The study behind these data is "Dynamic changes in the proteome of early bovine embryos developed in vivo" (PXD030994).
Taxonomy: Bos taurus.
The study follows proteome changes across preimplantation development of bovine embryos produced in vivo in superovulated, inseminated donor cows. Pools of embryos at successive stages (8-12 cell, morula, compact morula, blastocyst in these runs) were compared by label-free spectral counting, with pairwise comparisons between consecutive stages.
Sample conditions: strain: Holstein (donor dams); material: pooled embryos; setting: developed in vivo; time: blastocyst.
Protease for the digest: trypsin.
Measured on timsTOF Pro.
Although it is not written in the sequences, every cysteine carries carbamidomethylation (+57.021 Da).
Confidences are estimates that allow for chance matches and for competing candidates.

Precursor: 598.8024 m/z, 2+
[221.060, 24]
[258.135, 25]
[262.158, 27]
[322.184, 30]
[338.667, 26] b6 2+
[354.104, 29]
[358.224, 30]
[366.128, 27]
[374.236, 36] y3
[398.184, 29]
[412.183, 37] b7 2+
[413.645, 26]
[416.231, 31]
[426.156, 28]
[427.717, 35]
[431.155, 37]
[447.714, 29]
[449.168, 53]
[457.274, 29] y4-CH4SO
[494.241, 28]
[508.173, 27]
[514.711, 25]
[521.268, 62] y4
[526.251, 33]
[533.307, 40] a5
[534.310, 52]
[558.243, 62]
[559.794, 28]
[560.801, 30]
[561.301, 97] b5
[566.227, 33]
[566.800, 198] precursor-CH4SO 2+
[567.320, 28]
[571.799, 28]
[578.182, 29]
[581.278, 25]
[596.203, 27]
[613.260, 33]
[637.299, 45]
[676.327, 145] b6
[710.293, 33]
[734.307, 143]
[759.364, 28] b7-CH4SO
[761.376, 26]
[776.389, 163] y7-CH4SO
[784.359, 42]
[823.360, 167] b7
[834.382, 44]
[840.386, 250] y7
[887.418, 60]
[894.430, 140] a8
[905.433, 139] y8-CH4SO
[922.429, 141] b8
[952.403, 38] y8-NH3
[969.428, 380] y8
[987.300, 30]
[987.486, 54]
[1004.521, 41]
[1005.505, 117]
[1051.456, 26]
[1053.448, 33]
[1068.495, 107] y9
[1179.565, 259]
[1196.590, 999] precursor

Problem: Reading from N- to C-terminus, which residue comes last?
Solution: Lysine, symbol K.

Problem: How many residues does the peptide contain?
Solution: 10 amino acid residues.

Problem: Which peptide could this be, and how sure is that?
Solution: KVEGFDM[+15.9949]VQK
P(correct): 0.99
Alternative assignments: none found

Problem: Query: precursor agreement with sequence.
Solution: Calculated m/z: 598.8026; error: -0.4 ppm.

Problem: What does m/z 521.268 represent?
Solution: m/z 521.268: y4, the last 4 residues (MVQK), charge 1+.